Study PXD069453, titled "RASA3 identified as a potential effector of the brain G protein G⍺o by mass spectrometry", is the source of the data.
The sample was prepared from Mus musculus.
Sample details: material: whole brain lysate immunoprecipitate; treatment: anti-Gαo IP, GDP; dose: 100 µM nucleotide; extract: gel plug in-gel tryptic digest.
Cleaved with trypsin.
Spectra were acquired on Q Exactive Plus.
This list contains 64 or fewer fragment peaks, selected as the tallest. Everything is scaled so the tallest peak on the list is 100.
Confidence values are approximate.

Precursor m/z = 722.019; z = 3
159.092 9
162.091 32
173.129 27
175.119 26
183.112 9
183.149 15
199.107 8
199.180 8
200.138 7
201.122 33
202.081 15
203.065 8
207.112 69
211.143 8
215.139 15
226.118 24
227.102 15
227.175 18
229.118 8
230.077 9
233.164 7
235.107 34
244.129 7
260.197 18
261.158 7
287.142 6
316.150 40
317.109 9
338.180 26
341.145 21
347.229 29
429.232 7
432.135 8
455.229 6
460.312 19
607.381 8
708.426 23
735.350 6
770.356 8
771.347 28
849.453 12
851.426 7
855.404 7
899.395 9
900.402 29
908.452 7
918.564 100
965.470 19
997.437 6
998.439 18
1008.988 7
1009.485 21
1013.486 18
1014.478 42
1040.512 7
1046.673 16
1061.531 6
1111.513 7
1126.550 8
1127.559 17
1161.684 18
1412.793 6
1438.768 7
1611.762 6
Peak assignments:
* 260.197 = y2
* 347.229 = y3
* 460.312 = y4
* 607.381 = y5
* 708.426 = y6
* 918.564 = y8
* 1161.684 = y10
* 908.452 = y16^2
* 965.470 = y17^2
* 1008.988 = y18^2
* 235.107 = b2
* 900.402 = b16-18^2
* 207.112 = a2
* 317.109 = SND internal
* 432.135 = SNDD internal
Suggested sequence: FSNDDSSSYDKPITFLSLK
How sure: near certain, 99%
Modified residues: none
Chemical formula: C97H146N22O34
Calculated mass: 2163.0372 Da
Intensity explained: 37%
Cleavages seen: 10 of 18
Source protein: Ral GTPase-activating protein subunit beta (Ralgapb, Q8BQZ4)
Location: 631-649
Organism: Mus musculus
Apparently also in the isolation window: SDLLLEGFNNYR (2+), giving y1 175.119, b2 203.065, b3 316.150, y2 338.180, b4 429.232, y6 770.356, y7 899.395